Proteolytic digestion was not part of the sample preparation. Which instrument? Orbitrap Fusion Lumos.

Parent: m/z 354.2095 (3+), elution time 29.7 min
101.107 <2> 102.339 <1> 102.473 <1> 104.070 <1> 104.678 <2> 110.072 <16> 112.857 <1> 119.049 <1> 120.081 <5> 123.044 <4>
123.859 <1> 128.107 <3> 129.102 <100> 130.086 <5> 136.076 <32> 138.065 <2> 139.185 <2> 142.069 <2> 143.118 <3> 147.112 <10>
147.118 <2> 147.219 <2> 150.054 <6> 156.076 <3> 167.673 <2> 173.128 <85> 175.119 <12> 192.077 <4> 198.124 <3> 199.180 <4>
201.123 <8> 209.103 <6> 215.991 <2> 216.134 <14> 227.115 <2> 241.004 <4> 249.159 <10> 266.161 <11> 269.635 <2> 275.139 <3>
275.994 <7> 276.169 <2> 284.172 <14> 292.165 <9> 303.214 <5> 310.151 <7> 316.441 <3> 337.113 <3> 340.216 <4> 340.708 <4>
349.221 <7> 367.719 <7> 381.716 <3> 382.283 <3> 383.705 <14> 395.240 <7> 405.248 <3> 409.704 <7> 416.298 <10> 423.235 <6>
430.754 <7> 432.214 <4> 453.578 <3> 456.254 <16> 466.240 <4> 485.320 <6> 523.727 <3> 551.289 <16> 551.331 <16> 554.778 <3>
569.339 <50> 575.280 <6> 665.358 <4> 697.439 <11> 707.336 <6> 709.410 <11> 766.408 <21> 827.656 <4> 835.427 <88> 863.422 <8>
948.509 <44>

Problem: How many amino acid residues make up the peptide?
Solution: Residues: 9.

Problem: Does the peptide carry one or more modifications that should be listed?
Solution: No, there is none to report.

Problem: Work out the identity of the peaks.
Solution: 129.102 y1-H2O, 173.128 a2, 569.339 y5, 136.076 Imm-Y, 110.072 Imm-H, 551.331 y5-H2O, 456.254 y4, 284.172 y2, 697.439 y6, 266.161 y2-H2O, 147.112 y1, 201.123 b2, 310.151 int(TAH), 430.754 y7++, 349.221 y6++, 423.235 int(LTAH), 130.086 y1-NH3, 340.708 y6-NH3++, 340.216 y6-H2O++, 405.248 int(LYK), 276.169 y5-H2O++, 101.107 Imm-K

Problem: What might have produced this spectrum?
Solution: SLYKLTAHK, 99%